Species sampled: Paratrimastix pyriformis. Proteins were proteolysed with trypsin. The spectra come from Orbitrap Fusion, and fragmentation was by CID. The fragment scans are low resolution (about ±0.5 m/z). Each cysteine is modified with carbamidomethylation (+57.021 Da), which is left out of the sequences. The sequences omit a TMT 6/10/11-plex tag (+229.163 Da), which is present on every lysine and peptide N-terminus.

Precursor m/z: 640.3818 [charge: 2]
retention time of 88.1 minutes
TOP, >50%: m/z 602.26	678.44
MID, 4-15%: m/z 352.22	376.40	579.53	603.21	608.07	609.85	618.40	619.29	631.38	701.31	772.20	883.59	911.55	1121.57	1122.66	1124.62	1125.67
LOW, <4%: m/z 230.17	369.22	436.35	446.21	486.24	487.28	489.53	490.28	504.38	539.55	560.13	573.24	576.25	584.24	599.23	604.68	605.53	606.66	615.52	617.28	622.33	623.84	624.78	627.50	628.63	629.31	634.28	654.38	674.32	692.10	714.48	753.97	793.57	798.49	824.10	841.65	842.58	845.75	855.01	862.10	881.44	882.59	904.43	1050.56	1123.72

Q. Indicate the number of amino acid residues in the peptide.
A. The peptide is 10 residues long.

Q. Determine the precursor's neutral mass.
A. The calculation (m/z − 1.00728) × 2 returns 1278.749 Da.

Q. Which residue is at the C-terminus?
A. Arginine (R).

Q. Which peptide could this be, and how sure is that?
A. GTVDVPLPPR
Match confidence: confident, 99%

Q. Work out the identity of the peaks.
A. {"352.22": "y3-NH3", "369.22": "y3", "602.26": "b4", "603.21": "b4 M+1", "631.38": "precursor-H2O++", "678.44": "y6", "701.31": "b5", "793.57": "y7", "798.49": "b6", "883.59": "a7", "911.55": "b7"}

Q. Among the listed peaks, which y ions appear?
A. y3, y6 and y7.